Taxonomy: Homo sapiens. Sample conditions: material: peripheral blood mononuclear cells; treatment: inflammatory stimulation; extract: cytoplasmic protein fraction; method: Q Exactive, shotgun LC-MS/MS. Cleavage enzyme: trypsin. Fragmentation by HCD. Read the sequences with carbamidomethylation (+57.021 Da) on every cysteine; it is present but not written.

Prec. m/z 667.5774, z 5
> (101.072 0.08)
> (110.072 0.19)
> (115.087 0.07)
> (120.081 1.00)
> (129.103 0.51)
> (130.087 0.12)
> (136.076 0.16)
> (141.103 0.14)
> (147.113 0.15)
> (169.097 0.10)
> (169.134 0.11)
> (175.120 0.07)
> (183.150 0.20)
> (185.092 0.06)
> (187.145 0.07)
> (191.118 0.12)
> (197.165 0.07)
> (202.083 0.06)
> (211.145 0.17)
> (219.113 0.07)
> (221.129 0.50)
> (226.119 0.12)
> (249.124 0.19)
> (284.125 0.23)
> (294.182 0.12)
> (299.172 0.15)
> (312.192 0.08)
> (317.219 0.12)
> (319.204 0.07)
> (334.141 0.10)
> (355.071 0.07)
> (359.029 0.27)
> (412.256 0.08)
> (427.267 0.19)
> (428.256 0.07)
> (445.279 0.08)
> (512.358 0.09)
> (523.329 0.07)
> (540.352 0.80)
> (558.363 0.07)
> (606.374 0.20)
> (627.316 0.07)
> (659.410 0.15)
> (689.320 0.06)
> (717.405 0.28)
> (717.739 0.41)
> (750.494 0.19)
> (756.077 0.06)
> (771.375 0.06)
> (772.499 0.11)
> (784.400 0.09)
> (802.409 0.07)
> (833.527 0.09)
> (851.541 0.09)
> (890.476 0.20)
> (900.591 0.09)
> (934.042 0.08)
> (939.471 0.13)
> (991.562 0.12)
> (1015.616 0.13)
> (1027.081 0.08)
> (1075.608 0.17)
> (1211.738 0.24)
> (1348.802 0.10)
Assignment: KQGLLPLTFADPADYNKIHPVDKLTIQGLK 99%
PTMs: none
Elemental formula: C154H249N39O43
Precursor mass error: +0.3 ppm
Matched intensity: 83%
Protein: Aconitate hydratase, mitochondrial (ACO2, Q99798)
Protein positions: 701-730
Taxon: Homo sapiens
Order not fixed by the main ion series: K1-L4, F9-D11, Y15-I18, P20-V21, G28-L29
Matched peaks: imm. F (120.081), b(5) (540.352), y(1)-H2O (129.103), internal TF-CO (221.129), y(19)^3 13C (717.739), y(19)^3 (717.405), y(11) (1211.738), internal ADP (284.125), internal LP-CO (183.150), y(11)^2 (606.374), b(4) (427.267), b(7) (750.494), internal TF (249.124), imm. H (110.072), y(19)^2 (1075.608), internal LP (211.145), imm. Y (136.076), y(1) (147.113), internal QGL (299.172), y(6) (659.410), internal PA-CO (141.103), y(9) (1015.616), y(17)^2 (991.562), internal FA-CO (191.118), y(3) (317.219), y(1)-NH3 (130.087), internal PLT-H2O (294.182), y(7) (772.499), internal PA (169.097), internal FAD (334.141), y(12) (1348.802), a(5) (512.358), b(8) (851.541), y(8) (900.591), b(8)-H2O (833.527), internal PLT (312.192), imm. Q (101.072), y(4) (445.279), y(18)^2 (1027.081), internal QGLL (412.256), y(16)^2 (934.042), internal FA (219.113), b(6)^2 (319.204), b(5)-NH3 (523.329), y(4)-NH3 (428.256), y(5) (558.363)